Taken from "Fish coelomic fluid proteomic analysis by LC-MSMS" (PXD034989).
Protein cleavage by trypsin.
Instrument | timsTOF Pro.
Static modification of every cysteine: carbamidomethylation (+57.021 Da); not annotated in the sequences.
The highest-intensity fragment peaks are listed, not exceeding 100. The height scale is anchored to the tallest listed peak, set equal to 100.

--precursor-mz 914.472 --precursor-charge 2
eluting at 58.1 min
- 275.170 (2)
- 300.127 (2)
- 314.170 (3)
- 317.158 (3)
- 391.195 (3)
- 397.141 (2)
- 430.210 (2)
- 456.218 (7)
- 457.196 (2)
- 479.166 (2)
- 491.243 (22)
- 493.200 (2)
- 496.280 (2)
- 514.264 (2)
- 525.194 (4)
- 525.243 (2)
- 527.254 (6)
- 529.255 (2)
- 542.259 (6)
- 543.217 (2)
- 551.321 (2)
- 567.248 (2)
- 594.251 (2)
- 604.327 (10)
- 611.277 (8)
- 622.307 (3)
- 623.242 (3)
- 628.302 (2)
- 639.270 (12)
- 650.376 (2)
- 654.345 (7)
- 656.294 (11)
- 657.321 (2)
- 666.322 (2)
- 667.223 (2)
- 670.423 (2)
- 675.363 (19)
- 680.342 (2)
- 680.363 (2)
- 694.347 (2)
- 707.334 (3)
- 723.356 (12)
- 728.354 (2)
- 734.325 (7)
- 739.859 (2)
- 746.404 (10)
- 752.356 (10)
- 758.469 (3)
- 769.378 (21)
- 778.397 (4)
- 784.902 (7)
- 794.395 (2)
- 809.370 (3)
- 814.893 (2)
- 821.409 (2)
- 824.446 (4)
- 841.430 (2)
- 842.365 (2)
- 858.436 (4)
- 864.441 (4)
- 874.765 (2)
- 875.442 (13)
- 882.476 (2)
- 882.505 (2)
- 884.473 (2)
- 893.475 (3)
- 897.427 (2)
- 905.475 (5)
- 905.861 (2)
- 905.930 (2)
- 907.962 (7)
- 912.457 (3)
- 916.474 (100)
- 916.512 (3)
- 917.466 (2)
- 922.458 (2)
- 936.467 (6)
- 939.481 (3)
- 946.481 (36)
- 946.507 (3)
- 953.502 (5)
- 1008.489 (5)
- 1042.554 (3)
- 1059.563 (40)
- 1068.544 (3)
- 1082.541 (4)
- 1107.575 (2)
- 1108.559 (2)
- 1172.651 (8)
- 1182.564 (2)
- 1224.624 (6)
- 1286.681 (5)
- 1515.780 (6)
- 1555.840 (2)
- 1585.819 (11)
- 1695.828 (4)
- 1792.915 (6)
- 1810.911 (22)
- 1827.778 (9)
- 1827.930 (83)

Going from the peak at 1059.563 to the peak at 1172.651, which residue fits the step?
Subtraction gives 113.088, which matches the residue mass of leucine or isoleucine (L/I) (113.084).

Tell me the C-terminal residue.
Lysine (K).

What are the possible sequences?
  IEANNNIIAEAAITENK, probability 99%

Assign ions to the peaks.
- y(4), 491.243
- y(5) +I, 604.327
- y(6) +A, 675.363
- y(7) +A, 746.404
- y(8) +E, 875.442
- y(9) +A, 946.481
- y(10) +I, 1059.563
- y(11) +I, 1172.651
- y(12) +N, 1286.681
- y(15) +ANN, 1585.819
- b(3) +IEA, 314.170
- b(5) +NN, 542.259
- b(6) +N, 656.294
- b(7) +I, 769.378
- b(8) +I, 882.476
- b(9) +A, 953.502
- b(10) +E, 1082.541
- b(12) +AA, 1224.624
- y(10)-NH3, 1042.554
- y(15)-NH3(2+), 784.902
- b(6)-NH3, 639.270
- b(7)-NH3, 752.356
- b(8)-H2O, 864.441
- b(9)-NH3, 936.467
- a(5), 514.264
- a(6), 628.302
- precursor-H2O(2+), 905.475
- precursor, 1827.930
- internal ANN, 300.127
- internal NNNI, 456.218